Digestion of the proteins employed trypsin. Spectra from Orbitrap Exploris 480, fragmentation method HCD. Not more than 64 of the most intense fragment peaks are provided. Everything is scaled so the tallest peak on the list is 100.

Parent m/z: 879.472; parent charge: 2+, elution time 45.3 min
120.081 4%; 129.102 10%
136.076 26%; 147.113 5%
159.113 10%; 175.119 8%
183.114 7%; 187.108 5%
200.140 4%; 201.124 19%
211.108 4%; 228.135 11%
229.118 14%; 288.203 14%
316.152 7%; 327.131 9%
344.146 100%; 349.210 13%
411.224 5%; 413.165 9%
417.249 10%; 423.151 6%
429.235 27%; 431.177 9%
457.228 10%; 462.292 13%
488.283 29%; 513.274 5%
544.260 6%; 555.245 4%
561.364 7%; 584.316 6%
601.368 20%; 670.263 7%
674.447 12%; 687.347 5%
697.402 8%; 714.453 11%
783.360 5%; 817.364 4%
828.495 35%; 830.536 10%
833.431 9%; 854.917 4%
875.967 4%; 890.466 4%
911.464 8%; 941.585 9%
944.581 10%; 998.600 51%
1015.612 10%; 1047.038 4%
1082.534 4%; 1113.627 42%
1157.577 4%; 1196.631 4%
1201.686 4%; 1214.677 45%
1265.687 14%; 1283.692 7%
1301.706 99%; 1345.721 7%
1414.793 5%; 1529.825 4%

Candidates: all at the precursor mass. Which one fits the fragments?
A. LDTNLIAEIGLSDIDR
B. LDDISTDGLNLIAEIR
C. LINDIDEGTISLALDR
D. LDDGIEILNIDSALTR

Answer: B
Looking at matched b and y ions, we get 3 for A, 20 for B, 1 for C and 5 for D.

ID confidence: 99%
What each peak is: 175.119 (y(1)), 200.140 (internal LN-CO), 201.124 (a(2)), 211.108 (b(2)-H2O), 228.135 (internal LN), 229.118 (b(2)), 288.203 (y(2)), 316.152 (a(3)), 344.146 (b(3)), 417.249 (y(3)), 429.235 (a(4)), 431.177 (internal DDIS), 457.228 (b(4)), 462.292 (y(8)-H2O++), 488.283 (y(4)), 544.260 (b(5)), 601.368 (y(5)), 714.453 (y(6)), 817.364 (b(8)), 828.495 (y(7)), 941.585 (y(8)), 998.600 (y(9)), 1113.627 (y(10)), 1157.577 (b(11)), 1214.677 (y(11)), 1283.692 (y(12)-H2O), 1301.706 (y(12)), 1414.793 (y(13)), 1529.825 (y(14))